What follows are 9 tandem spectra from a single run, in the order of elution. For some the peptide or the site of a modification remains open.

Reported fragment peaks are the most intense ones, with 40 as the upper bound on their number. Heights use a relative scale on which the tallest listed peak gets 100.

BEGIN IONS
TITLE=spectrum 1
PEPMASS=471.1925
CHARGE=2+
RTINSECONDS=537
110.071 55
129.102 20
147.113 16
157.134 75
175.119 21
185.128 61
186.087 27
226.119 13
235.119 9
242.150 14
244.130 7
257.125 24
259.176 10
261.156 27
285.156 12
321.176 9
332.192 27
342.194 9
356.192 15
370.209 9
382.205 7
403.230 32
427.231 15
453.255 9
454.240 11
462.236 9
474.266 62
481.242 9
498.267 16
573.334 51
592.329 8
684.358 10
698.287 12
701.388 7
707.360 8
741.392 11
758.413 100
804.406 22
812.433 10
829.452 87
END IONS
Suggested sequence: DQC(+57.02)AEYR
Confidence: probable, 90%
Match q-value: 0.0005 | Protein's organism: Bos taurus | Neutral mass: 940.370 Da
Peak identities:
m/z 175.119: y1
m/z 698.287: y5
Probably mixed in: IAGQVAAANK, charge 2, m/z 471.77; its peaks: y1 147.113, b2 185.128, b3 242.150, y2 261.156, y3 332.192, b4 370.209, y4 403.230, y5 474.266, y6 573.334, y8 758.413, y9 829.452

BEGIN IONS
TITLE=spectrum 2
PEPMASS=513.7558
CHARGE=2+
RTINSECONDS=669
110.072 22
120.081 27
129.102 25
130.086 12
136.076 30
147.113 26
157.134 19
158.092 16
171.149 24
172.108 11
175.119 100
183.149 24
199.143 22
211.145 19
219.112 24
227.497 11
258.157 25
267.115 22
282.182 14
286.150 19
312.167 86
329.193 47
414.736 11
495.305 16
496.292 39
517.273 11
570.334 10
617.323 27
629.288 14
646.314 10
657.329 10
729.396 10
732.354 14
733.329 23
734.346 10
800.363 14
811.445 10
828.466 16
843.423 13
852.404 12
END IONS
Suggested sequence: no confident match
Neutral mass: 1025.497 Da

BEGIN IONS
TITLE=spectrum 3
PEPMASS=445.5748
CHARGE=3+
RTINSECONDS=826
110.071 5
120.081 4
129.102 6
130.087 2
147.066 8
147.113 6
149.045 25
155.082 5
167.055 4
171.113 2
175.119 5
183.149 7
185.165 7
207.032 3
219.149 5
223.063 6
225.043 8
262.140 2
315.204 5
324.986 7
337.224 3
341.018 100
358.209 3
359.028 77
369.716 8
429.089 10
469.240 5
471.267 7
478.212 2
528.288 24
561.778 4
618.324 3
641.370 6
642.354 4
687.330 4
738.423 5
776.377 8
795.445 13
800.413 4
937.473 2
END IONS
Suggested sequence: VLGQHLDQEPAK
Confidence: probable, 90%
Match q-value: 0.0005 | Protein's organism: Bos taurus | Neutral mass: 1333.703 Da
Peak identities:
m/z 147.113: y1
m/z 315.204: y3
m/z 687.330: y6
m/z 800.413: y7
m/z 937.473: y8
m/z 469.240: y8^2
m/z 561.778: y10^2
m/z 618.324: y11^2
m/z 129.102: y1-18
m/z 130.087: y1-17
m/z 185.165: a2
m/z 110.071: immonium H

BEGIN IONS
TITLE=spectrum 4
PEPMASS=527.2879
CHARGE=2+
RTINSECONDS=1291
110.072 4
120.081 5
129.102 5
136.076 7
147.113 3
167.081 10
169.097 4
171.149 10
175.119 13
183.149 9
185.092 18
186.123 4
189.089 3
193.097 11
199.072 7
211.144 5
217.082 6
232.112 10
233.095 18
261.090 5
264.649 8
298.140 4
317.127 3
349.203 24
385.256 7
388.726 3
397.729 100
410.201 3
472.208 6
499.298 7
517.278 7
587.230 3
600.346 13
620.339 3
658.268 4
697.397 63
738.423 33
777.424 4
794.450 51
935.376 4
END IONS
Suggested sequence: DTVPLPAGGAR
Confidence: probable, 90%
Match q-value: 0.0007 | Protein's organism: Bos taurus | Neutral mass: 1052.561 Da
Peak identities:
m/z 175.119: y1
m/z 264.649: y6^2
m/z 738.423: y8
m/z 217.082: b2
m/z 199.072: b2-18
m/z 298.140: b3-18
m/z 189.089: a2
Probably mixed in: EMPPTNPIR, charge 2, m/z 527.77; its peaks: b2 261.090, y3 385.256, y4 499.298, y5 600.346, y6 697.397, y7 794.450

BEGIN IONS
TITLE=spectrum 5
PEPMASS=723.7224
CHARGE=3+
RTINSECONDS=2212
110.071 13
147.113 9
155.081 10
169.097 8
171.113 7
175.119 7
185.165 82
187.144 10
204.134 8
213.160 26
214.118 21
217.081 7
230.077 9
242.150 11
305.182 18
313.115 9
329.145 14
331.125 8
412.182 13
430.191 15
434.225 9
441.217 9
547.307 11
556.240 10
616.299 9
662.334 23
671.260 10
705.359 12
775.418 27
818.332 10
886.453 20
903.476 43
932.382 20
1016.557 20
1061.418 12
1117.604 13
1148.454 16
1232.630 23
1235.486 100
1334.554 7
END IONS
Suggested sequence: AVAAINHVQDIHFEAVIGHK
Confidence: possible, 60%
Neutral mass: 2168.145 Da
Peak identities:
m/z 147.113: y1
m/z 171.113: b2
m/z 242.150: b3
m/z 110.071: immonium H
Probably mixed in: VNDTIQIDLETGK, charge 2, m/z 723.38; its peaks: y2 204.134, b2 214.118, y3 305.182, b3 329.145, b4 430.191, y4 434.225, y5 547.307, y6 662.334, y7 775.418, y8 903.476, y9 1016.557, y10 1117.604, y11 1232.630

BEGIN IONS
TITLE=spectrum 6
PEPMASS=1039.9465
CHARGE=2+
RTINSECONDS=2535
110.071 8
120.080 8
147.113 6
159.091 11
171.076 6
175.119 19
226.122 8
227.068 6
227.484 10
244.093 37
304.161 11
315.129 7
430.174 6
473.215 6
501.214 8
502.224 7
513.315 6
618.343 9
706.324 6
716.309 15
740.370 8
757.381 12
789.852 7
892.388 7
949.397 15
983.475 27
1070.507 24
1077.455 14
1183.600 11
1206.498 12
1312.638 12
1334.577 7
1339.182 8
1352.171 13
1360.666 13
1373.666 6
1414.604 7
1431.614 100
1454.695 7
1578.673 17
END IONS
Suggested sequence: AWDGAFPQEQGGEETWDR
Confidence: confident, 99%
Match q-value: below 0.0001 | Protein's organism: Bos taurus | Neutral mass: 2077.878 Da
Peak identities:
m/z 175.119: y1
m/z 706.324: y5
m/z 892.388: y7
m/z 949.397: y8
m/z 1077.455: y9
m/z 1206.498: y10
m/z 1334.577: y11
m/z 1431.614: y12
m/z 716.309: y12^2
m/z 1578.673: y13
m/z 789.852: y13^2
m/z 430.174: b4
m/z 501.214: b5
m/z 1414.604: y12-17
m/z 473.215: a5
m/z 244.093: internal DGA
m/z 315.129: internal EQG
m/z 120.080: immonium F
m/z 159.091: immonium W

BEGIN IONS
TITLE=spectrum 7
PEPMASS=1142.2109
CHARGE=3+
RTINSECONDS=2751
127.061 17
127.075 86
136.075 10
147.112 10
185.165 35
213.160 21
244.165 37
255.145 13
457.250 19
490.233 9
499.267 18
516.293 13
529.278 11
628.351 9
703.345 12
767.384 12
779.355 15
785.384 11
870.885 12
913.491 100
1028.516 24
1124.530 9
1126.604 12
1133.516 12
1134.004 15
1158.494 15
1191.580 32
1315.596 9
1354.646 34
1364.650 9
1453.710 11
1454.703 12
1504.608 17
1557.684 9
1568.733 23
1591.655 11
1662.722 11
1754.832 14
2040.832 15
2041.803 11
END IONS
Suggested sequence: VITNFNSAHDTDQNLSVDVYYDPLGRPMDK
Confidence: probable, 90%
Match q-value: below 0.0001 | Protein's organism: Bos taurus | Neutral mass: 3423.611 Da
Peak identities:
m/z 147.112: y1
m/z 490.233: y4
m/z 703.345: y6
m/z 913.491: y8
m/z 457.250: y8^2
m/z 1028.516: y9
m/z 1191.580: y10
m/z 1354.646: y11
m/z 1453.710: y12
m/z 1568.733: y13
m/z 1754.832: y15
m/z 213.160: b2
m/z 1315.596: b12
m/z 1557.684: b14
m/z 779.355: b14^2
m/z 870.885: b16-17^2
m/z 185.165: a2
m/z 136.075: immonium Y
m/z 1454.703: y12 13C

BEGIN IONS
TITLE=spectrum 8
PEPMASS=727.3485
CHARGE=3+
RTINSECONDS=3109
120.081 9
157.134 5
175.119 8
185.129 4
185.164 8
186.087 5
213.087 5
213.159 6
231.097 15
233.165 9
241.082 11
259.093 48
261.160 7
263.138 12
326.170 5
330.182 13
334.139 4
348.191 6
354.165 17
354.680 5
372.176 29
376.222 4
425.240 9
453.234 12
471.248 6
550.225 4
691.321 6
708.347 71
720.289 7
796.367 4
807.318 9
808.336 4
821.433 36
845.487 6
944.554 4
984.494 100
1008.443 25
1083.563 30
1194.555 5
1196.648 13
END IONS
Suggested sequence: AIAIASDLQDDFISPC(+57.02)GAC(+57.02)R
Confidence: possible, 60%
Neutral mass: 2179.024 Da
Peak identities:
m/z 175.119: y1
m/z 720.289: y6
m/z 807.318: y7
m/z 185.129: b2
m/z 157.134: a2
m/z 120.081: immonium F
Probably mixed in: EELVYLPC(+57.02)IYR, charge 2, m/z 727.87; its peaks: b2 259.093, b3 372.176, b4 471.248, y5 708.347, y6 821.433, y7 984.494, y8 1083.563, y9 1196.648

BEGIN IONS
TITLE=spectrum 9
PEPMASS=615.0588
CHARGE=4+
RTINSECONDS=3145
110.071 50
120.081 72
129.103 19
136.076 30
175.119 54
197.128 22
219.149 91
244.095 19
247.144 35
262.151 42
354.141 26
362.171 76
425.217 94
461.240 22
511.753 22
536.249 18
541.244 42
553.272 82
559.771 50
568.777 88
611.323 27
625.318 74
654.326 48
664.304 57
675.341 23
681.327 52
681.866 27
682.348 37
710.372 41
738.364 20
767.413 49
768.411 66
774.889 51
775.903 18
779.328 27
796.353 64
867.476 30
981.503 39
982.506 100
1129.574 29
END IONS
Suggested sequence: ESHATLVFHNLLGEIDQQYSR
Confidence: confident, 99%
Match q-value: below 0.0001 | Protein's organism: Bos taurus | Neutral mass: 2456.206 Da
Peak identities:
m/z 175.119: y1
m/z 262.151: y2
m/z 425.217: y3
m/z 553.272: y4
m/z 681.327: y5
m/z 796.353: y6
m/z 354.141: b3
m/z 738.364: b7
m/z 511.753: b9^2
m/z 568.777: b10^2
m/z 625.318: b11^2
m/z 681.866: b12^2
m/z 710.372: b13^2
m/z 774.889: b14^2
m/z 536.249: y4-17
m/z 664.304: y5-17
m/z 779.328: y6-17
m/z 559.771: b10-18^2
m/z 219.149: internal VF-28
m/z 244.095: internal DQ
m/z 247.144: internal VF
m/z 110.071: immonium H
m/z 120.081: immonium F
m/z 136.076: immonium Y

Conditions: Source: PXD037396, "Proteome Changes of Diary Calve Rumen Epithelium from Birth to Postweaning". Organism: Bos taurus. The sample: strain: Holstein; material: rumen epithelium. Protease for the digest: trypsin. Instrument: Q Exactive HF, HCD.